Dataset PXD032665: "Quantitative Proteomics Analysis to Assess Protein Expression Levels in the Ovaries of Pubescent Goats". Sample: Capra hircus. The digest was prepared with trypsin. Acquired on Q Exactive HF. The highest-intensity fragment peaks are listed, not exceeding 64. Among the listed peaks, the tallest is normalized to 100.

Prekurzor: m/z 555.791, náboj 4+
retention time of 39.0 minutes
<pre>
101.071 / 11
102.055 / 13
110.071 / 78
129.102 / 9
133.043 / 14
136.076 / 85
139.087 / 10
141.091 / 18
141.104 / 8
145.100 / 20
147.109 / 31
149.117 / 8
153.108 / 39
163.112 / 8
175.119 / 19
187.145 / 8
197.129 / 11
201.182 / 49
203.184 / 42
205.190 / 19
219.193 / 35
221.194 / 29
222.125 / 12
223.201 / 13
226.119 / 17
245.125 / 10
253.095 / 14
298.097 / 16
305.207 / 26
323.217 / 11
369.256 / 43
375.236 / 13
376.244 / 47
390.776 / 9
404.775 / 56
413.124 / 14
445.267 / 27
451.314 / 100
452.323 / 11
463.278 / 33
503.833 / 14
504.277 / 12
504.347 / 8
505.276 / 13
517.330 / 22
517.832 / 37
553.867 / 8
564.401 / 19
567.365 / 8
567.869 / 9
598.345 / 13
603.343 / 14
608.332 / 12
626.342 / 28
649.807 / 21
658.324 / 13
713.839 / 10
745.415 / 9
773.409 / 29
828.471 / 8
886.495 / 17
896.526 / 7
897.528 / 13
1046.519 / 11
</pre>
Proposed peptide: [+304.2054]-ASYFIC[+57.0215]HDQETIK[+304.2054]
Confidence: very strong
Modified residues: an iTRAQ 8-plex tag on the N-terminus, carbamidomethylation on C6 and an iTRAQ 8-plex tag on K13 | Formula: C85[13C]14H154N24[15N]2O29S | Monoisotopic mass: 2219.1506 Da | Explained intensity: 43% | Cleavages seen: 10 of 12 | Order not fixed by the main ion series: H7-D8, E10-T11
Assignments:
m/z 101.071: Imm-Q
m/z 102.055: Imm-E
m/z 110.071: Imm-H
m/z 133.043: Imm-C(cam)
m/z 136.076: Imm-Y
m/z 376.244: b1
m/z 413.124: internal-C[+57.0215]HD
m/z 445.267: b2-H2O
m/z 451.314: y1
m/z 463.278: b2
m/z 564.401: y2
m/z 598.345: a3
m/z 608.332: b3-H2O
m/z 626.342: b3
m/z 649.807: b8^2+
m/z 713.839: b9^2+
m/z 745.415: a4
m/z 773.409: b4
m/z 886.495: b5
m/z 1046.519: b6